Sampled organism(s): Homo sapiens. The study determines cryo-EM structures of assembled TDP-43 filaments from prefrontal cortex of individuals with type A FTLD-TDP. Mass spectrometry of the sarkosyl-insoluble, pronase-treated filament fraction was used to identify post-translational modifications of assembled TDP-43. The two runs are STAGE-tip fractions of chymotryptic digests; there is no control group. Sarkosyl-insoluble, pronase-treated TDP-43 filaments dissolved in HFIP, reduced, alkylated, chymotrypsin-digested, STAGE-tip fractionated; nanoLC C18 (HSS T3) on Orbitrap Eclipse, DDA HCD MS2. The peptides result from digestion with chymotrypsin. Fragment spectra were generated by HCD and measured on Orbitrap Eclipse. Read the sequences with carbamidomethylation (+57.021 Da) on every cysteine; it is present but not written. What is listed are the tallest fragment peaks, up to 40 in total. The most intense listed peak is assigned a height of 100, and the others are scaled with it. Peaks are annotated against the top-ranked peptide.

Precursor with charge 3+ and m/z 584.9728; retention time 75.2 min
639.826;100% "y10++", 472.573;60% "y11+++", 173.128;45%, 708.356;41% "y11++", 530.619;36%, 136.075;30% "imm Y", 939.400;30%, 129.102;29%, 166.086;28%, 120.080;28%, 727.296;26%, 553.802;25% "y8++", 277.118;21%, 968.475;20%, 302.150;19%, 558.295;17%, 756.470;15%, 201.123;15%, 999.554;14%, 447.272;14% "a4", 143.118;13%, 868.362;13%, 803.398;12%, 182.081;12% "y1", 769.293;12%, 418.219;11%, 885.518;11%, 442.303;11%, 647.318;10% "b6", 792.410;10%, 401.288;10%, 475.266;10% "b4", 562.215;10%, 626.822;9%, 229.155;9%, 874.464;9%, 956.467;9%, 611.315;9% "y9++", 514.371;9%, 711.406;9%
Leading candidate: (pyro)-QLLHGDIEQIRREY (0.90)
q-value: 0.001
From protein: Dedicator of cytokinesis protein 4 (DOCK4, Q8N1I0)
Location: 362-375
Precursor neutral mass: 1751.897 Da
Order taken from the database: Q1-L3, I7-E13
Probable second peptide in the scan: GLNENQLRIL (2+, m/z 585.34): y3 401.288, y4 514.371, y6 756.470, y7 885.518, y8 999.554